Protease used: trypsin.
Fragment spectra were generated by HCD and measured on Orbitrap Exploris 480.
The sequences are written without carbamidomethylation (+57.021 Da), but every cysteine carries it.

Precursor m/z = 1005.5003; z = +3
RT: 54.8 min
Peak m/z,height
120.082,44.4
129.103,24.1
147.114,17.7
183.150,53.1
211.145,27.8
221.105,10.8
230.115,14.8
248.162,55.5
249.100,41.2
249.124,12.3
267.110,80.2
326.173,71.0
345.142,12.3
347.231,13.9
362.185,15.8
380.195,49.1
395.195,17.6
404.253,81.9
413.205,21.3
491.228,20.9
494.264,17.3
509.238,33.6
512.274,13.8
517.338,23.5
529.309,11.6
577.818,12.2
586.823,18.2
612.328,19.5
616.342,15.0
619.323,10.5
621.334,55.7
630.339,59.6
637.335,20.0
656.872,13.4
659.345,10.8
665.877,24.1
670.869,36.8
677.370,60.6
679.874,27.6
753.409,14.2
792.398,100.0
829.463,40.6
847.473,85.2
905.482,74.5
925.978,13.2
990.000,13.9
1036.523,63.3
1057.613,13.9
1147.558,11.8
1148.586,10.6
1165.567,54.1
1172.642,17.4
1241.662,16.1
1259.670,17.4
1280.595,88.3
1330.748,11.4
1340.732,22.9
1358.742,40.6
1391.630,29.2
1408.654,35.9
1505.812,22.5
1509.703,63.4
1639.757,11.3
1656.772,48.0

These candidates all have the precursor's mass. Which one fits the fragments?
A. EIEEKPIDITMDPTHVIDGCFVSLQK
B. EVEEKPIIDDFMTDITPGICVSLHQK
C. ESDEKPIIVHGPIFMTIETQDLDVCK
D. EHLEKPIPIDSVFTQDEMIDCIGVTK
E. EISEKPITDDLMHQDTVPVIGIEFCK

D, namely EHLEKPIPIDSVFTQDEMIDCIGVTK.

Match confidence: 0.99
Peak annotations: imm(F) = 120.08, y1-H2O = 129.10, y1 = 147.11, int. PI-CO = 183.15, int. PI = 211.15, int. TQ = 230.12, y2 = 248.16, b2-H2O = 249.10, int. FT = 249.12, b2 = 267.11, int. PID = 326.17, int. TQD = 345.14, y3 = 347.23, b3-H2O = 362.19, b3 = 380.20, y4 = 404.25, int. PIDS = 413.21, b4-H2O = 491.23, b4 = 509.24, int. PIDSV = 512.27, y5 = 517.34, b9++ = 529.31, b10-H2O++ = 577.82, b10++ = 586.82, b5-H2O = 619.32, b11-H2O++ = 621.33, b11++ = 630.34, b5 = 637.34, int. PIDSVF = 659.35, b12-H2O++ = 670.87, y6 = 677.37, b12++ = 679.87, b13++ = 753.41, y7 = 792.40, b7-H2O = 829.46, b7 = 847.47, y8 = 905.48, b17++ = 990.00, y9 = 1036.52, b9 = 1057.61, y10-H2O = 1147.56, y10 = 1165.57, b10 = 1172.64, b11-H2O = 1241.66, b11 = 1259.67, y11 = 1280.60, a12 = 1330.75, b12-H2O = 1340.73, b12 = 1358.74, y12-NH3 = 1391.63, y12 = 1408.65, b13 = 1505.81, y13 = 1509.70, y14-NH3 = 1639.76, y14 = 1656.77